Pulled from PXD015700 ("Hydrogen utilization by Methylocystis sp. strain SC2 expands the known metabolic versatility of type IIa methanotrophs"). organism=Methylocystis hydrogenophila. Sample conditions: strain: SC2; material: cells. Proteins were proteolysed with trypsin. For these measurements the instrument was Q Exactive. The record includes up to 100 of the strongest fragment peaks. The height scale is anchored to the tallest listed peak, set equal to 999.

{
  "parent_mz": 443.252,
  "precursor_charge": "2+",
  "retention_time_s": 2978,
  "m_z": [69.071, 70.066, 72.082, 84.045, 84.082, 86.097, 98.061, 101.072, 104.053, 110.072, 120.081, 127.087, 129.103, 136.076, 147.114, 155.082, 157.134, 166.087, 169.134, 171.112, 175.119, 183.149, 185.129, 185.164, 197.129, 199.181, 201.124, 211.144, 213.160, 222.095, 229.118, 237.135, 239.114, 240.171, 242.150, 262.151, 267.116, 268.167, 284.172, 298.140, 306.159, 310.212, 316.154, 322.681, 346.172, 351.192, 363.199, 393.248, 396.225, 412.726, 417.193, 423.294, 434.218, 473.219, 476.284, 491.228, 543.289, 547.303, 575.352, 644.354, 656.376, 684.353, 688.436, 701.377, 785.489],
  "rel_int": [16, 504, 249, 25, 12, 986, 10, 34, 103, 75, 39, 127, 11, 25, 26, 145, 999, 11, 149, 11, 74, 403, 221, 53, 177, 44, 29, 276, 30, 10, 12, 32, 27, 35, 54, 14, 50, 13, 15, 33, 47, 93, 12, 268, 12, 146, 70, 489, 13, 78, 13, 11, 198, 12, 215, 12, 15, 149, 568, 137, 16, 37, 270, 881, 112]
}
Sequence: AIGPIQMR (near certain, 99%)
Mods: none; Theoretical neutral mass: 884.4902 Da; Intensity explained: 65%; Order taken from the database: A1-I2
Peak identities:
ion	m/z
a2	157.134
imm. L/I	86.097
y6	701.377
imm. P	70.066
internal-PI-CO	183.149
internal-PI	211.144
y5++	322.681
b2	185.129
y3	434.218
y4	547.303
y6++	351.192
internal-GP	155.082
y5	644.354
internal-GP-CO	127.087
imm. M	104.053
y1	175.119
b3	242.150
y2	306.159
y6-NH3	684.353
imm. Q	101.072
imm. Q-NH3	84.045
y3-NH3	417.193
internal-IGP	268.167
internal-GPIQ	396.225
internal-IG	171.112
Another precursor seems to contribute: VPIVLTSR [z=2] - b2 197.129, y2 262.151, b3 310.212, y3 363.199, y4 476.284, y5 575.352, y6 688.436, y7 785.489